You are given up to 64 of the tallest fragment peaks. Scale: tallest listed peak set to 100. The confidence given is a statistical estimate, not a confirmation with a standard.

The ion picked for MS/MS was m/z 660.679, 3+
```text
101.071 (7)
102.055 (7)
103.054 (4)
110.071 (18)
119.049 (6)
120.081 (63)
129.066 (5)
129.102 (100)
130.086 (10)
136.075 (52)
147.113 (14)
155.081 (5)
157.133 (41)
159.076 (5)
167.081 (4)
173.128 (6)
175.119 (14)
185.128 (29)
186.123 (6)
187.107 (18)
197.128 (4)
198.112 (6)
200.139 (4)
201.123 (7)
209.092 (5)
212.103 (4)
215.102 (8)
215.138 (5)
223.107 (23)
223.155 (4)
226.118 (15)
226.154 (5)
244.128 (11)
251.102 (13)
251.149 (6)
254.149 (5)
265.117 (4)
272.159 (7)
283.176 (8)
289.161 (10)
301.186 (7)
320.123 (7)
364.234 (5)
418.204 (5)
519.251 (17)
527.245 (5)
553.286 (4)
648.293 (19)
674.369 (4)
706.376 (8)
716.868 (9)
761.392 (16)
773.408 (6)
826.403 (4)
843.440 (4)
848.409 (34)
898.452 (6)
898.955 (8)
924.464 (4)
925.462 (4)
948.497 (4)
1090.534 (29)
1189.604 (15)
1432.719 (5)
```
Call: LASYLDKVK[+114.0317]SLETENR
Posterior probability: 0.90
Other contenders: -
Modifications: glutarylation on K9
Formula: C86H142N22O31
Intensity explained: 48%
Protein: Keratin, type I cytoskeletal 18 (Krt18, P05784)
Protein positions: 83-98
Taxon: Mus musculus
Peak identities: 136.075 = imm. Y | 157.133 = a2 | 848.409 = y7 | 185.128 = b2 | 1090.534 = y8 | 223.107 = internal SY-CO | 648.293 = y5 | 519.251 = y4 | 1189.604 = y9 | 175.119 = y1 | 251.102 = internal SY | 244.128 = internal DK | 289.161 = y2 | 716.868 = y11^2 | 898.955 = y14^2 isotope | 201.123 = internal SL | 272.159 = b3 | 102.055 = imm. E | 173.128 = internal SL-CO | 773.408 = y12^2 | 898.452 = y14^2 | 254.149 = b3-H2O | 418.204 = y3 | 1432.719 = y11 | 159.076 = internal AS | 925.462 = y15-NH3^2

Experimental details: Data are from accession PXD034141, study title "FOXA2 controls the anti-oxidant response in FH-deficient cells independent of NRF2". Sample: Mus musculus. The sample: strain: Fh1-/- clone 1 cell line; material: cells; genotype: Fh1 knockout; time: 48 hours culture; extract: RIME immunoprecipitation, on-bead tryptic digest. Proteolysis was carried out with trypsin. Tandem mass spectra were obtained on Q Exactive HF by means of HCD fragmentation.